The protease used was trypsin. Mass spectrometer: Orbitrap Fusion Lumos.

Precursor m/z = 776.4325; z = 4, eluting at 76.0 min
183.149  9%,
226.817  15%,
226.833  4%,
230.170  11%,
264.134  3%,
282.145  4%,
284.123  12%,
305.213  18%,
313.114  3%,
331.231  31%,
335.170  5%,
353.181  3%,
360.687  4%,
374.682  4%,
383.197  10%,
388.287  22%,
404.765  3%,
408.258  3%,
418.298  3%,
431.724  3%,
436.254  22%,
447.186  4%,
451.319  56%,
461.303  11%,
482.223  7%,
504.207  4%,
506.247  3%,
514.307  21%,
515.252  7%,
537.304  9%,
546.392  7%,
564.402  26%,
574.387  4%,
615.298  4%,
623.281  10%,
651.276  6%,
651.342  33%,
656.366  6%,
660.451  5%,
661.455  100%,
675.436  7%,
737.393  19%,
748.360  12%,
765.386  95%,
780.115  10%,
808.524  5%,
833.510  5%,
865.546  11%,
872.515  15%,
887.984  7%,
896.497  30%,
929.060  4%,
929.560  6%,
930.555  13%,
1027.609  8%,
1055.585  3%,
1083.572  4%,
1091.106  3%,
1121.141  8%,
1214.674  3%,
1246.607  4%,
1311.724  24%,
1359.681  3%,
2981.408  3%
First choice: [+304.2071]-MTNNPPSAQ[+0.9840]IK[+304.2071]PGEYGFPLK[+304.2071]
Reliability: probable, 95%
Chemical formula: C123[13C]21H227N27[15N]6O39S; Monoisotopic mass: 3101.7041 Da; Explained intensity: 77%; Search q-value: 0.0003; Observed mass: 3101.701 Da; Stretches of unproven order: P6-Q9, G13-Y15
Peak assignments: 264.134 [PPS-H2O internal], 282.145 [PPS internal], 284.123 [PGE internal], 305.213 [intact tag], 331.231 [y3²⁺], 353.181 [PPSA internal], 404.765 [y4²⁺], 408.258 [a1], 436.254 [b1], 447.186 [PGEY internal], 451.319 [y1], 482.223 [PPSAQ[+0.9840] internal], 504.207 [PGEYG internal], 537.304 [b2], 546.392 [y2-H2O], 564.402 [y2], 651.276 [PGEYGF internal], 651.342 [b3], 656.366 [y9²⁺], 661.455 [y3], 675.436 [Q[+0.9840]IK[+304.2071] internal], 737.393 [a4], 748.360 [b4-NH3], 765.386 [b4], 780.115 [y16³⁺], 808.524 [y4], 865.546 [y5], 872.515 [y10²⁺], 887.984 [b11-NH3²⁺], 896.497 [b11²⁺], 929.060 [y11²⁺], 929.560 [y11²⁺ M+1], 930.555 [PSAQ[+0.9840]IK[+304.2071] internal], 1121.141 [y15²⁺], 1214.674 [y8], 1246.607 [b9], 1311.724 [y9], 1359.681 [b10]